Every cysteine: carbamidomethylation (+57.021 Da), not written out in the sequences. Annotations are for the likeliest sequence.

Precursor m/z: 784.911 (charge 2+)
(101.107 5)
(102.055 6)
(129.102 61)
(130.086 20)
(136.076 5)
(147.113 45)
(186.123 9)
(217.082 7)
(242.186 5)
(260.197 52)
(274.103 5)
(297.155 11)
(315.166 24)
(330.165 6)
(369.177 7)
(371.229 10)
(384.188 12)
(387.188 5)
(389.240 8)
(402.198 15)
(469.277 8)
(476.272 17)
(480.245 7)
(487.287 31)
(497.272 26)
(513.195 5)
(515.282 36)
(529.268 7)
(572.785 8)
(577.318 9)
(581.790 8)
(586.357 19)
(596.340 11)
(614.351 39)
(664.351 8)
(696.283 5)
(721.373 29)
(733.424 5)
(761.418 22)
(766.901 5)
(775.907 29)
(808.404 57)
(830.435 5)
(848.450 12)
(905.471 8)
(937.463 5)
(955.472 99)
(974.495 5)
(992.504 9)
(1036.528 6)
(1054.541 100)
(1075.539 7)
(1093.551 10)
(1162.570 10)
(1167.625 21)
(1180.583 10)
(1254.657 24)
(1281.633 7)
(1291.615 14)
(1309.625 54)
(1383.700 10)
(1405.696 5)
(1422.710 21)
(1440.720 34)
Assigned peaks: 147.113 y1, 260.197 y2, 389.240 y3, 476.272 y4, 577.318 y5, 664.351 y6, 721.373 y7, 808.404 y8, 955.472 y9, 1054.541 y10, 1167.625 y11, 1254.657 y12, 1383.700 y13, 1440.720 y14, 186.123 b2, 315.166 b3, 402.198 b4, 515.282 b5, 614.351 b6, 761.418 b7, 848.450 b8, 905.471 b9, 992.504 b10, 1093.551 b11, 1180.583 b12, 1309.625 b13, 1422.710 b14, 129.102 y1-H2O, 130.086 y1-NH3, 242.186 y2-H2O, 371.229 y3-H2O, 937.463 y9-H2O, 1036.528 y10-H2O, 297.155 b3-H2O, 384.188 b4-H2O, 497.272 b5-H2O, 596.340 b6-H2O, 830.435 b8-H2O, 974.495 b10-H2O, 1075.539 b11-H2O, 1162.570 b12-H2O, 581.790 b12-H2O^2, 1291.615 b13-H2O, 1405.696 b14-NH3, 101.107 a1, 487.287 a5, 586.357 a6, 733.424 a7, 1281.633 a13, 775.907 p-H2O^2, 217.082 int(ES), 274.103 int(GES), 330.165 int(ESI), 387.188 int(GESI), 102.055 immonium E
First choice: KGESIVFSGSTSEIK - secure
PTMs: none | Formula: C68H113N17O25 | Share of listed intensity explained: 95% | Bond coverage: 14 of 14 | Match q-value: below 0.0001 | Observed mass: 1567.807 Da

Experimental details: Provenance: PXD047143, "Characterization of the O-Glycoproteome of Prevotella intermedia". Organism of origin: Prevotella intermedia ATCC 25611 = DSM 20706. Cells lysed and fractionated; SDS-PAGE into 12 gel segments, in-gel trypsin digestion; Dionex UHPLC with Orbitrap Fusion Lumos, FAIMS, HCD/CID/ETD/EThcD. Experimental condition: strain: ATCC 25611. Digest: trypsin. Run on Orbitrap Fusion Lumos.